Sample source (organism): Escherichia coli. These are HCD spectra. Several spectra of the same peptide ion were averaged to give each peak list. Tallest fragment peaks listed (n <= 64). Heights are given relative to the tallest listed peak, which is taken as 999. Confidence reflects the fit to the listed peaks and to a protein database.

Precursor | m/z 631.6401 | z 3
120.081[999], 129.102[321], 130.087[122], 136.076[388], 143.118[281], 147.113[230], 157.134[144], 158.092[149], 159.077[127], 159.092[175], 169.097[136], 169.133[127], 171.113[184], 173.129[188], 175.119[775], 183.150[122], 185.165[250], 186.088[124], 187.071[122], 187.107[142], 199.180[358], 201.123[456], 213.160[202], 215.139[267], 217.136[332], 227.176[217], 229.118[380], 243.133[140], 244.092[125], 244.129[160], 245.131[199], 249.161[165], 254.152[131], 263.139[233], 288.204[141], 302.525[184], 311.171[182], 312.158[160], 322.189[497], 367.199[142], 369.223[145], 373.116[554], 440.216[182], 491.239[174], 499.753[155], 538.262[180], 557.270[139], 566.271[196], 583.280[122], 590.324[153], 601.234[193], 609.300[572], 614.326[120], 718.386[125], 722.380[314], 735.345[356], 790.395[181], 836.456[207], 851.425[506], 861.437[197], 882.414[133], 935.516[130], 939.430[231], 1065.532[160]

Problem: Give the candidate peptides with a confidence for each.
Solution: ESLAGIPC(cam)DVEIASEFR
Estimated confidence: very high
Next best: n/a

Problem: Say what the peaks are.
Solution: 120.08: immonium F; 175.12: y1; 609.30: y5; 373.12: int(PC(cam)D); 851.43: y7; 322.19: y2; 722.38: y6; 601.23: int(PC(cam)DVE); 440.22: b5-H2O; 538.26: y4; 1065.53: y9; 312.16: b3-H2O; 158.09: y1-NH3

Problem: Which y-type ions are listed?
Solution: y1, y2, y4, y5, y6, y7 and y9.

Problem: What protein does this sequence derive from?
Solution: Glutamine--fructose-6-phosphate aminotransferase [isomerizing] (glmS, P17169), residues 316 to 332.